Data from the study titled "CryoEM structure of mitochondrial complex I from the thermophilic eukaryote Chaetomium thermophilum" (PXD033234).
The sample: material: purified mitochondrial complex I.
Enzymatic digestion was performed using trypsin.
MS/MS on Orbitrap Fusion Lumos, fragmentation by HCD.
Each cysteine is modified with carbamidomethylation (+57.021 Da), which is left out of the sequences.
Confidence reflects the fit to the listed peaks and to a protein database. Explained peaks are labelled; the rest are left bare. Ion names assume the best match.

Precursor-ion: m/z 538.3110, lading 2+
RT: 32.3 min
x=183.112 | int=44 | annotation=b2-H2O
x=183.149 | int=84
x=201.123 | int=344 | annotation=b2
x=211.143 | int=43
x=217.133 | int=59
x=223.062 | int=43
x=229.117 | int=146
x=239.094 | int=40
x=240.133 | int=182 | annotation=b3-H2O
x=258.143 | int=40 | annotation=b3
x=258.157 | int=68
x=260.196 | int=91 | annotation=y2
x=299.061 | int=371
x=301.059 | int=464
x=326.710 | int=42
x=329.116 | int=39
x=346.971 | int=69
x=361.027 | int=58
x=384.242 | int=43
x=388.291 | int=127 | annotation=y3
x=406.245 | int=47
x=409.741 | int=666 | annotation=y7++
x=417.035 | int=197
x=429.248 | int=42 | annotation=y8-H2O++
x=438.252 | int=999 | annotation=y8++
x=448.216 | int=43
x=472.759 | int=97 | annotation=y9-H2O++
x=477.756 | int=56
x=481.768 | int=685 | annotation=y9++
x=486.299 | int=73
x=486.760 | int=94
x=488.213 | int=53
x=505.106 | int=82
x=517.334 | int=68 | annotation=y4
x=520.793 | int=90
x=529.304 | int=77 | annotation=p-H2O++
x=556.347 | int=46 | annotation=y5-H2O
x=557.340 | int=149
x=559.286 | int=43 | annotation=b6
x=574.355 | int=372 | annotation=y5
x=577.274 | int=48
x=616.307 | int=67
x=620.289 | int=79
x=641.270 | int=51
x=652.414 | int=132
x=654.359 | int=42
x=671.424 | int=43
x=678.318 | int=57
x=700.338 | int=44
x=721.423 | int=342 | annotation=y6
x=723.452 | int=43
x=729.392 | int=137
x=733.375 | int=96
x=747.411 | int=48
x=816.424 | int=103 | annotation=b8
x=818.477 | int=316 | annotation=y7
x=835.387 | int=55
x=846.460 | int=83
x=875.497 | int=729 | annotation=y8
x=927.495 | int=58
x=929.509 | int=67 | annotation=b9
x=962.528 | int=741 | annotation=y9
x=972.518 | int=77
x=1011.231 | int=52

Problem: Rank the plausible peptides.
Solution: LSGPFGEKLK 0.99